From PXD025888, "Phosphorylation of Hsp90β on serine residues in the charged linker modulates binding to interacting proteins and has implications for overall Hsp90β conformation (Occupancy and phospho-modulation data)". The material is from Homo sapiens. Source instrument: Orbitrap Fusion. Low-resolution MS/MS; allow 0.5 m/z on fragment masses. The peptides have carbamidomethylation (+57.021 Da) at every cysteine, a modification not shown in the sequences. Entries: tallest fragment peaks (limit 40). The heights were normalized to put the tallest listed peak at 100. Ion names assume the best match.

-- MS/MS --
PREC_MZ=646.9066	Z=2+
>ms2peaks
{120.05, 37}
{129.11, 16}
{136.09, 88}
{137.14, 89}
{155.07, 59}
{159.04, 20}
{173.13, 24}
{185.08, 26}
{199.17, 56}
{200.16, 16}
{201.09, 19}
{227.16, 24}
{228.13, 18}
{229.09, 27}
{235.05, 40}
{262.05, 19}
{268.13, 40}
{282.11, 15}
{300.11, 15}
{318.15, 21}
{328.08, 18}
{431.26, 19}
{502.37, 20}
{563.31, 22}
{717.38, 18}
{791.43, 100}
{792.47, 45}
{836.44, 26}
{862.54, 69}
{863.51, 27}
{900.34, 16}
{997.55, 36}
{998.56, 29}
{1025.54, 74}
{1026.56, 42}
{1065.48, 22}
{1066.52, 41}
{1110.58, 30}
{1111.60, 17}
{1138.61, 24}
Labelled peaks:
  155.07 y1
  268.13 y2
  431.26 y3
  502.37 y4
  900.34 y8
  563.31 b5
  282.11 b5++
  791.43 b7
  862.54 b8
  1025.54 b9
  1138.61 b10
  137.14 y1-H2O
  300.11 y5-H2O++
  262.05 b2-H2O
  1110.58 a10
  136.09 imm. Y
  792.47 b7 M+1
  863.51 b8 M+1
  1026.56 b9 M+1
Rank 1: R[+10.0083]ILGLLDAYLK[+8.0142]
Confidence: 99%
Mods: a heavy SILAC label on R1 and a heavy SILAC label on K11
Molecular formula: C48[13C]12H103N9[15N]6O15
Theoretical neutral mass: 1291.7983 Da
Share of listed intensity explained: 60%
Bond coverage: 6 of 10
Source protein: Elongation factor 1-gamma (EEF1G, P26641)
Protein positions: 137-147
Precursor neutral mass: 1291.799 Da